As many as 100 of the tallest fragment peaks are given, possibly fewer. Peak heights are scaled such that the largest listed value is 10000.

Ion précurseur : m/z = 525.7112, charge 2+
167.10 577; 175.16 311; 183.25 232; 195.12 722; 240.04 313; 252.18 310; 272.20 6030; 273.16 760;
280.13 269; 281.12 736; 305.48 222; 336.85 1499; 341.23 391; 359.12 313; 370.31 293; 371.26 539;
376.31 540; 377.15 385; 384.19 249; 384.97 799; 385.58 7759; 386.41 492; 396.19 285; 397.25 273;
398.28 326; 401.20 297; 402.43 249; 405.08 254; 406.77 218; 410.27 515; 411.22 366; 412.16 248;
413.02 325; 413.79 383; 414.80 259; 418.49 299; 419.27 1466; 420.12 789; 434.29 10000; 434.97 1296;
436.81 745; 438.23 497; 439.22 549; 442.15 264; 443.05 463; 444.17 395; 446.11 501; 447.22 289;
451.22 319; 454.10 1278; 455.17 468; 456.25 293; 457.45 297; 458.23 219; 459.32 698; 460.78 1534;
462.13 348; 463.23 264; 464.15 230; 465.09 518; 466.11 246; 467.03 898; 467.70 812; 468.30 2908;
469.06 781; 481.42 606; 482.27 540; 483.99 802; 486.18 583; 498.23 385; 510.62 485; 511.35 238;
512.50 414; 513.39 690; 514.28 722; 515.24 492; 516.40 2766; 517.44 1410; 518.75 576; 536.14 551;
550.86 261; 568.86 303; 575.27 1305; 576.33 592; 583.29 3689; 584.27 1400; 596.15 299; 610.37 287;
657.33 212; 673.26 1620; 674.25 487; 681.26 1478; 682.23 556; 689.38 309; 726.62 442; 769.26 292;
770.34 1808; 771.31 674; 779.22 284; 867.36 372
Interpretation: LS(+79.97)PPHS(+79.97)PR
Confidence: almost certain
Not ruled out: none
Modified residues: phosphorylation on S2 and phosphorylation on S6 | Formula: C39H65N13O17P2 | Mass error: -1.7 ppm | Explained intensity: 31% | Taxon: Mus musculus | Neutral mass: 1049.408 Da | Order taken from the database: L1-S2, P4-H5
Annotated peaks:
* 175.16 = y1
* 183.25 = b2-H3PO4
* 272.20 = y2
* 280.13 = b3-H3PO4
* 281.12 = b2
* 336.85 = y6-H3PO4^2+
* 341.23 = y3-H3PO4
* 385.58 = y6^2+
* 439.22 = y3
* 514.28 = b5-H3PO4
* 575.27 = y5-H3PO4
* 673.26 = y5
* 674.25 = y5 isotope
* 681.26 = b6-H3PO4
* 682.23 = b6-H3PO4 isotope
* 770.34 = y6
* 771.31 = y6 isotope
* 779.22 = b6

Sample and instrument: Sample organism: Mus musculus. Mouse dendritic-like JAWS II cells were induced to express GFP-fused Bartonella henselae effector BepD constructs. Phosphoproteomics was used to identify signaling changes, including STAT3 stimulation. Experimental condition: strain: JAWS II; extract: TiO2 phosphopeptide enrichment. Note that the instrument was LTQ Orbitrap Elite. Low-resolution MS/MS; allow 0.5 m/z on fragment masses.